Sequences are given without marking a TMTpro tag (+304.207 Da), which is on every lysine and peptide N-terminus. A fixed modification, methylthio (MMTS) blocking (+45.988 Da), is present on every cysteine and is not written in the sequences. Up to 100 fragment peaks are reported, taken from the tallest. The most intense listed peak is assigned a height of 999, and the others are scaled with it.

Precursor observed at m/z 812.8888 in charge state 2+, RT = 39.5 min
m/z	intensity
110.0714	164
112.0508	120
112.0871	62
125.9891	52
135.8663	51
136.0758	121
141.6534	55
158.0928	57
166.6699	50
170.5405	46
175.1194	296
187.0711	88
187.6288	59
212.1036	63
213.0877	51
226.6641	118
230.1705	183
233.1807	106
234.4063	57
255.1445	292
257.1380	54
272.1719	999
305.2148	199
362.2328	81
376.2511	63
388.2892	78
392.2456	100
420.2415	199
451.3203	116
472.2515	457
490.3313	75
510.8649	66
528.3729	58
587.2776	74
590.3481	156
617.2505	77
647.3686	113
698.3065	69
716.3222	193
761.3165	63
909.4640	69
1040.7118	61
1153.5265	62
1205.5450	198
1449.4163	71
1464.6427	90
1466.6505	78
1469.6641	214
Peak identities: 112.0871 R-NH3 immonium | 158.0928 y1-NH3 | 175.1194 y1 | 187.0711 internal-DA | 255.1445 y2-NH3 | 272.1719 y2 | 305.2148 tag ion | 392.2456 a1 | 420.2415 b1 | 472.2515 y4 | 587.2776 y5 | 590.3481 b3 | 647.3686 b4 | 698.3065 y6-H2O | 716.3222 y6 | 909.4640 b6 | 1153.5265 b8 | 1205.5450 y11
Putative peptide: DLGGFDEDAEPR 0.99
PTMs: only the fixed ones
Molecular formula: C63[13C]7H106N16[15N]2O26
Explained intensity: 59%
Bonds covered: 8 of 11
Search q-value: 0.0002
From protein: 45 kDa calcium-binding protein (SDF4, Q9BRK5)
Location: 86-97
Observed mass: 1623.763 Da
Order not shown by the fragments: L2-G3, F5-D6, A9-E10

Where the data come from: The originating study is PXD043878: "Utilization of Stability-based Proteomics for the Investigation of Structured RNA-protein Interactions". In terms of species, the sample is from Homo sapiens. The protein sample was treated with trypsin for digestion. MS instrument: Orbitrap Exploris 480 | fragmentation: HCD.